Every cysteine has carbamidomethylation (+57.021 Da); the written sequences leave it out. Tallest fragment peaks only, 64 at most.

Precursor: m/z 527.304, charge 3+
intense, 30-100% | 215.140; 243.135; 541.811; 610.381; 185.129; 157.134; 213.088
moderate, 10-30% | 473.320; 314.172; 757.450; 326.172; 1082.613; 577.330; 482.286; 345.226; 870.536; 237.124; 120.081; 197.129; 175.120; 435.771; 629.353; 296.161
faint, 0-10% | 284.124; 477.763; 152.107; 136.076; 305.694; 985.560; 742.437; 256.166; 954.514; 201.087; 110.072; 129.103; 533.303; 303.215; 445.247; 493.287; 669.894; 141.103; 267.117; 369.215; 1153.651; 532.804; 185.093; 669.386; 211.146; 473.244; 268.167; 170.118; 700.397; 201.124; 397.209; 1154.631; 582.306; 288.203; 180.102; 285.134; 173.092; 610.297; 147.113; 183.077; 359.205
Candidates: {"LQ[Deamidated]ALAPDLFHGLRK": 0.99}
PTMs: deamidation on Q2; Explained intensity: 78%; From protein: Leucine-rich repeat transmembrane neuronal protein 1 (LRRTM1, Q86UE6); Position in protein: 149-162; Taxon: Homo sapiens; Residues the ladder does not order: L1-Q2, G11-L12
Peak labels:
mz,ion
147.113,y1
303.215,y2
473.320,y4
610.381,y5
305.694,y5++
757.450,y6
870.536,y7
435.771,y7++
985.560,y8
493.287,y8++
1082.613,y9
541.811,y9++
1153.651,y10
577.330,y10++
669.386,y12++
243.135,b2
314.172,b3
129.103,y1-H2O
532.804,y9-H2O++
533.303,y9-NH3++
296.161,b3-H2O
215.140,a2
157.134,int. AL-CO
173.092,int. Q[Deamidated]A-CO
185.093,int. PD-CO
185.129,int. AL
201.087,int. Q[Deamidated]A
213.088,int. PD
256.166,int. ALA
284.124,int. APD
285.134,int. FH
326.172,int. PDL
397.209,int. LAPD
473.244,int. PDLF
610.297,int. PDLFH
110.072,imm. H
120.081,imm. F
669.894,y12++ isotope

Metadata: This sample is of Homo sapiens origin. The digest was prepared with trypsin. Fragmentation type: HCD.